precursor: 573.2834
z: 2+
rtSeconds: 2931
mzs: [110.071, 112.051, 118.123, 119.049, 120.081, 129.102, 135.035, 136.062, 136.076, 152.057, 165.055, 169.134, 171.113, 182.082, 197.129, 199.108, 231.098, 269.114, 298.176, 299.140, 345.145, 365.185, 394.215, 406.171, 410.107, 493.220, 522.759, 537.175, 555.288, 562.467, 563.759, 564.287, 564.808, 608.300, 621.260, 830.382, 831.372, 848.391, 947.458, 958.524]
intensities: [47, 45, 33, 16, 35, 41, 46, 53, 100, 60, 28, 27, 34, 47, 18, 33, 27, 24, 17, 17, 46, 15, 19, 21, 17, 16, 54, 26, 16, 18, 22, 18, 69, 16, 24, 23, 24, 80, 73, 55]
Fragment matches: 182.082 = y1 +Y, 269.114 = y2 +S, 406.171 = y3 +H, 621.260 = y5 +TN, 848.391 = y7 +NL, 947.458 = y8 +V, 522.759 = y9^2 +P, 199.108 = b2 +TP, 298.176 = b3 +V, 830.382 = y7-H2O, 831.372 = y7-NH3, 394.215 = b4-H2O, 171.113 = a2, 564.287 = precursor-H2O^2, 169.134 = int(PV-CO), 197.129 = int(PV), 110.071 = imm. H, 136.076 = imm. Y
Sequence: TPVNLTNHSY
Posterior probability: 99%
Not ruled out: none in contention
Modifications: none | Theoretical neutral mass: 1144.5513 Da | Precursor mass error: +0.8 ppm | Cleavages seen: 7 of 9 | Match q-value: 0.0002 | Species: Homo sapiens

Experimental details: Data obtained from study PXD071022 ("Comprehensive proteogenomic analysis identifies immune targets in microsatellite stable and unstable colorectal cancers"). The sample material stems from Homo sapiens. Sample details: material: primary tumor tissue (sigmoid colon); clinical group: colon adenocarcinoma; extract: HLA class I peptides (W6/32 immunoprecipitation). The peptides under study were measured in the absence of a protease digestion step. Mass spectrometer: Orbitrap Ascend.